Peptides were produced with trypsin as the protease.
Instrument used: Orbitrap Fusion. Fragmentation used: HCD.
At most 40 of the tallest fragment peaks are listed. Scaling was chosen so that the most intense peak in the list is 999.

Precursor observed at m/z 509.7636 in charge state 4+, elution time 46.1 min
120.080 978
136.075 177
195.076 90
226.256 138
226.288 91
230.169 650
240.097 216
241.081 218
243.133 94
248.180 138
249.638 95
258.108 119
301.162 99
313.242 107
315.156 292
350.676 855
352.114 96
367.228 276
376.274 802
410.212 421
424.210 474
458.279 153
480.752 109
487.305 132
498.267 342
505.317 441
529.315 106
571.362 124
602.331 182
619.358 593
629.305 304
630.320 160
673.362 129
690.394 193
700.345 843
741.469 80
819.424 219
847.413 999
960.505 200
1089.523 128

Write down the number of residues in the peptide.
13 residues long.

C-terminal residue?
Lysine, written K.

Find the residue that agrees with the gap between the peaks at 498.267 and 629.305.
Difference 131.038, in line with methionine (M) (residue mass 131.040).

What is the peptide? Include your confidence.
[+229.1629]-HMMAFIEQEANEK[+229.1629] - 99%

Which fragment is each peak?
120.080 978 immonium F
136.075 177 unassigned
195.076 90 unassigned
226.256 138 unassigned
226.288 91 unassigned
230.169 650 cleaved tag
240.097 216 EQ-H2O internal
241.081 218 unassigned
243.133 94 IE internal
248.180 138 unassigned
249.638 95 b2++
258.108 119 EQ internal
301.162 99 unassigned
313.242 107 unassigned
315.156 292 b3++
350.676 855 b4++
352.114 96 unassigned
367.228 276 b1
376.274 802 y1
410.212 421 unassigned
424.210 474 b5++
458.279 153 unassigned
480.752 109 b6++
487.305 132 y2-H2O
498.267 342 b2
505.317 441 y2
529.315 106 unassigned
571.362 124 unassigned
602.331 182 y3-NH3
619.358 593 y3
629.305 304 b3
630.320 160 unassigned
673.362 129 unassigned
690.394 193 y4
700.345 843 b4
741.469 80 unassigned
819.424 219 unassigned
847.413 999 b5
960.505 200 unassigned
1089.523 128 unassigned